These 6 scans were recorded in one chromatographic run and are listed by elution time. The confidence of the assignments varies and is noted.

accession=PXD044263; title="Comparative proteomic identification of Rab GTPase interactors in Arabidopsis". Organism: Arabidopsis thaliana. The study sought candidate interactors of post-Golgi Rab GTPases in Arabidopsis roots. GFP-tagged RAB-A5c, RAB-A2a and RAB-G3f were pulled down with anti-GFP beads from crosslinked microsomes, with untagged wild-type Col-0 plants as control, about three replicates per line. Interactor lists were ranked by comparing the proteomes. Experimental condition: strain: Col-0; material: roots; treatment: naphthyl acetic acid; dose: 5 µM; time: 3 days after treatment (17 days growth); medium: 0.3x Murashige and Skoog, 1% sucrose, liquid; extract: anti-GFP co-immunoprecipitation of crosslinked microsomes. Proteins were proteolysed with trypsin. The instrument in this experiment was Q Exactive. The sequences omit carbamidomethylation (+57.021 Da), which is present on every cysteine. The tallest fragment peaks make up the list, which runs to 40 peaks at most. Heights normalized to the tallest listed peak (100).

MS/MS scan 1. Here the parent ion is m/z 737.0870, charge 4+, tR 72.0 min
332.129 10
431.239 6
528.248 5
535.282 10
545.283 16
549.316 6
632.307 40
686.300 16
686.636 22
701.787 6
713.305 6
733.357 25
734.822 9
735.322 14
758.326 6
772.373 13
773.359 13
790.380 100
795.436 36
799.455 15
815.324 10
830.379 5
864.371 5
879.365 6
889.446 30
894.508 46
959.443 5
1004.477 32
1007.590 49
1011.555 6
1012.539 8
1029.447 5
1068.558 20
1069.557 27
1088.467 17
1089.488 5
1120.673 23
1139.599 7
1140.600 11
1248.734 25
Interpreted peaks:
  431.239 y3+ +QQR
  545.283 y4+ +N
  632.307 y5+ +S
  733.357 y6+ +T
  790.380 y7+ +G
  889.446 y8+ +V
  1004.477 y9+ +D
  686.300 y12++ +D(ca)TI
  734.822 y13++ +P
  830.379 b8+
  959.443 b9+ +E
  1088.467 b10+ +E
  864.371 b15++
  528.248 y4-NH3+
  772.373 y7-H2O+
  773.359 y7-NH3+
  735.322 y13++ M+1
Peptide: DALKSGEEEELYLPDTIDVGTSNQQR plus a calcium ion in place of two protons (+37.947 Da), site not determined (0.90)

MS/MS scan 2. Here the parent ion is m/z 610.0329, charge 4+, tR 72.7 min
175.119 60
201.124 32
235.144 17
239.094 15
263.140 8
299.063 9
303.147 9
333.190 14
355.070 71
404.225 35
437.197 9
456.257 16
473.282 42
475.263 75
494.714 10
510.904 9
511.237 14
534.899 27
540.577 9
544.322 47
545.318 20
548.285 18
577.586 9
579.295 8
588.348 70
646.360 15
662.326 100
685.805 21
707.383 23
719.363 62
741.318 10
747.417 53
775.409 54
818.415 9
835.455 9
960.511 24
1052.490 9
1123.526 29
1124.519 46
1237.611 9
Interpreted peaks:
  175.119 y1+ +R
  473.282 y4+ +NAI
  544.322 y5+ +A
  707.383 y6+ +Y
  835.455 y7+ +Q
  494.714 y8++ +D(ca)
  685.805 y12++
  548.285 b4+
  662.326 b5+ +N
  775.409 b6+ +L
  456.257 y4-NH3+
  818.415 y7-NH3+
  741.318 y13-H2O++
  303.147 b2-NH3+
  747.417 a6+
Peptide: YRVENLYEGPLDDQYANAIR plus a calcium ion in place of two protons (+37.947 Da), site not determined (0.90)

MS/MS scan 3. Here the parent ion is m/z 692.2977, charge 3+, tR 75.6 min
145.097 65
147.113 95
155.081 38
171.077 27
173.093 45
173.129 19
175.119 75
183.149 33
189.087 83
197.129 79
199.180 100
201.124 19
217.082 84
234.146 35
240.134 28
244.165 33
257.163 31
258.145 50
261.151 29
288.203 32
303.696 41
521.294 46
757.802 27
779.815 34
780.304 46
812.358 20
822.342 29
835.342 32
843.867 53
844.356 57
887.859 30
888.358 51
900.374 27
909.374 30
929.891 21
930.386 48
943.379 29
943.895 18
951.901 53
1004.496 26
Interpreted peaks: -
Peptide: no confident match

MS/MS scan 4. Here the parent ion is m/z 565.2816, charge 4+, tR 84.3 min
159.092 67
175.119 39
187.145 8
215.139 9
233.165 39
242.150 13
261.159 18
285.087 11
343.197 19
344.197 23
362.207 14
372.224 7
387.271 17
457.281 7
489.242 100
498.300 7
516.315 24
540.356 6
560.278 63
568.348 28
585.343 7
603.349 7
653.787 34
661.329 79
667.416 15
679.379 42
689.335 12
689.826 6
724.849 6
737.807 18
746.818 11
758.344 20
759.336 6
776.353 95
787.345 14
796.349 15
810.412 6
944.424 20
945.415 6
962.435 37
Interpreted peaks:
  175.119 y1+ +R
  387.271 y3+ +LV
  516.315 y4+ +E
  679.379 y5+ +Y
  810.412 y6+ +M
  746.818 y14++
  796.349 y15++ +V
  372.224 b4+
  568.348 b6+ +PV
  667.416 b7+ +V
  689.335 b15++
  724.849 b16++ +A
  498.300 y4-H2O+
  737.807 y14-H2O++
  787.345 y15-H2O++
Peptide: KVSGPVVVADGMAGAAMYELVR + a potassium ion in place of a proton (+37.956 Da) (site open) (0.40)

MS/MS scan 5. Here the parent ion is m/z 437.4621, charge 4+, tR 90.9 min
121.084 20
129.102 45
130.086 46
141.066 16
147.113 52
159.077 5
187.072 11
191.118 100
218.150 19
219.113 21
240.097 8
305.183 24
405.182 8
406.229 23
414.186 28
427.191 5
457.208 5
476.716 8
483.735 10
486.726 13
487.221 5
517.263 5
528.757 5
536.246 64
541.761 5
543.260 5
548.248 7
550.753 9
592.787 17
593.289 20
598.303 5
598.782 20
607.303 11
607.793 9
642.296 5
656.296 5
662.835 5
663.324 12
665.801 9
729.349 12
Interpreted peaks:
  147.113 y1+ +K
  218.150 y2+ +A
  305.183 y3+ +S
  406.229 y4+ +T
  607.303 y11++
  729.349 y13++ +DE
  219.113 b2+ +AF
  405.182 b4+ +AD
  129.102 y1-H2O+
  130.086 y1-NH3+
  457.208 y8-NH3++
  541.761 y10-H2O++
  598.303 y11-H2O++
  662.835 y12-H2O++
  663.324 y12-NH3++
  191.118 a2+
  141.066 internal SA-H2O
  159.077 internal SA
  187.072 internal AD
Peptide: AFADELGIPFLETSAK and a calcium ion in place of two protons (+37.947 Da), position not fixed by the fragments (0.90)

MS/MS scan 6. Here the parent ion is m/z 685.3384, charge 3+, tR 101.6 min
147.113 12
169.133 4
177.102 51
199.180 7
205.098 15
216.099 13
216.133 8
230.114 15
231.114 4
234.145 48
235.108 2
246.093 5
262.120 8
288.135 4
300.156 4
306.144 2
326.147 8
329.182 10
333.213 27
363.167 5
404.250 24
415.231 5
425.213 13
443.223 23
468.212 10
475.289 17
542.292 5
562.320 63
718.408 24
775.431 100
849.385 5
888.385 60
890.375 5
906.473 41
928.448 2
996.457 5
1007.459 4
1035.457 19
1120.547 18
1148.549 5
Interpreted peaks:
  147.113 y1+ +K
  234.145 y2+ +S
  333.213 y3+ +V
  404.250 y4+ +A
  475.289 y5+ +A
  562.320 y6+ +S
  718.408 y8+ +GV
  775.431 y9+ +G
  906.473 y10+ +M
  205.098 b2+ +GF
  306.144 b3+ +T
  888.385 b8+
  1035.457 b9+ +F
  1148.549 b10+ +L
  216.133 y2-H2O+
  288.135 b3-H2O+
  177.102 a2+
  1007.459 a9+
  1120.547 a10+
  216.099 internal TN
  230.114 internal SAA
  246.093 internal MGG
  262.120 internal NF
  329.182 internal VSAA
  363.167 internal FTN
Peptide: GFTNFALDFLMGGVSAAVSK and a sodium ion in place of a proton (+21.982 Da), position not fixed by the fragments (0.90)